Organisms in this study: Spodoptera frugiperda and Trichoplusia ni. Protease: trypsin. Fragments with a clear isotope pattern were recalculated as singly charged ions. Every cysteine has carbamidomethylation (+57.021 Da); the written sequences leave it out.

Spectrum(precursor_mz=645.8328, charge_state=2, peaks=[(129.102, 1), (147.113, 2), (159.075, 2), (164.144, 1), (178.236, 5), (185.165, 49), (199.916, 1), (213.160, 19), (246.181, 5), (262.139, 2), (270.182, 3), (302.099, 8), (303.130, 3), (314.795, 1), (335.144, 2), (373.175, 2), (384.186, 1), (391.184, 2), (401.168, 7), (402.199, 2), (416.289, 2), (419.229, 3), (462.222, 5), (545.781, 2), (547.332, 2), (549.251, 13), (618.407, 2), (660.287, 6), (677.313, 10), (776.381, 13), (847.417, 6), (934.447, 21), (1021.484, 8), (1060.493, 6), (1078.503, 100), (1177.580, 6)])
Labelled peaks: 147.11 [y1], 262.14 [y2], 391.18 [y3], 462.22 [y4], 549.25 [y5], 677.31 [y6], 776.38 [y7], 847.42 [y8], 934.45 [y9], 1021.48 [y10], 1078.50 [y11], 1177.58 [y12], 213.16 [b2], 270.18 [b3], 129.10 [y1-H2O], 373.18 [y3-H2O], 660.29 [y6-NH3], 1060.49 [y11-H2O], 185.17 [a2], 159.08 [int. SA], 303.13 [int. GSSA]
Proposed peptides: {"LVGSSAVQSAEDK": 0.99}
Mods: none; Mass error: +3.7 ppm; Bonds covered: 12 of 12; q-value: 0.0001; From protein: Uncharacterized protein LOC113505117 isoform X1 (LOC113505117, A0A7E5WTG4); Location: 729-741